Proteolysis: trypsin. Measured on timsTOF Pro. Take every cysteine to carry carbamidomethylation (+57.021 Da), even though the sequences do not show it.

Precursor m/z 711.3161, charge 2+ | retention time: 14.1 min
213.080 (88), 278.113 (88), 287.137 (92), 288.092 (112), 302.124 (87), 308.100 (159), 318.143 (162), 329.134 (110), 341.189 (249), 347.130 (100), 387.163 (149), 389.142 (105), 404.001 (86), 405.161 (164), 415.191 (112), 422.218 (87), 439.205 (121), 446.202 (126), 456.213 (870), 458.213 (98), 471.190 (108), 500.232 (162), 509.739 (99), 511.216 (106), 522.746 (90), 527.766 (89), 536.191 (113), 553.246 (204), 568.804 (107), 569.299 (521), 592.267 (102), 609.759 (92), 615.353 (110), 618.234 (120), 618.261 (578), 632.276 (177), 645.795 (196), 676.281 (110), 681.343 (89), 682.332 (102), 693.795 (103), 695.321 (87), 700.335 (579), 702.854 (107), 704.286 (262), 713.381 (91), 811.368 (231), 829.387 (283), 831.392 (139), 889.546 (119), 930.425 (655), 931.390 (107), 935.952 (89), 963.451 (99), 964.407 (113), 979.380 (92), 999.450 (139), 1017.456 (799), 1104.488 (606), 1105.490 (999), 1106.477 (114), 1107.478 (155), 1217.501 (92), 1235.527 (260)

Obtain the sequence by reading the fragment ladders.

Precursor record: m/z 711.3161 | charge 2+ | neutral mass 1420.618 Da.

y series, C-terminal end first, starting from the mass of water plus a proton (19.018):
y ion 341.189: +322.171 = a gap, not read here
y ion 456.213: +115.024 = a mass that would fit D
y ion 569.299: +113.086 = L/I
y ion 700.335: +131.036 = M
y ion 829.387: +129.052 = E
y ion 930.425: +101.038 = T
y ion 1017.456: +87.031 = S
y ion 1104.488: +87.032 = S
y ion 1235.527: +131.039 = M
Spacing between the final y ion and MH+: 186.10 = tentatively W, or S + V, order unknown

Partial sequence: [gap 186.10]MSSTEML[gap 115.024][gap 322.171]. I and L are not distinguished.

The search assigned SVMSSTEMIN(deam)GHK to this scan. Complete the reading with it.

186.10 Da is SV, whose residues add up to 186.100.
115.024 Da is N(deam), whose residues add up to 115.027.
322.171 Da is GHK, whose residues add up to 322.175.
Calculated mass 1420.633 Da; observed 1420.618 Da.

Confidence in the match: secure, 99%
Ions assigned: 456.213 -> y4; 1017.456 -> y9; 930.425 -> y8; 1104.488 -> y10; 700.335 -> y6; 618.261 -> y11 2+; 569.299 -> y5; 829.387 -> y7; 704.286 -> b7-H2O; 1235.527 -> y11; 341.189 -> y3; 811.368 -> y7-H2O; 318.143 -> b3; 500.232 -> y9-H2O 2+; 387.163 -> b4-H2O; 999.450 -> y9-H2O; 415.191 -> y7 2+; 609.759 -> y11-NH3 2+; 1217.501 -> y11-H2O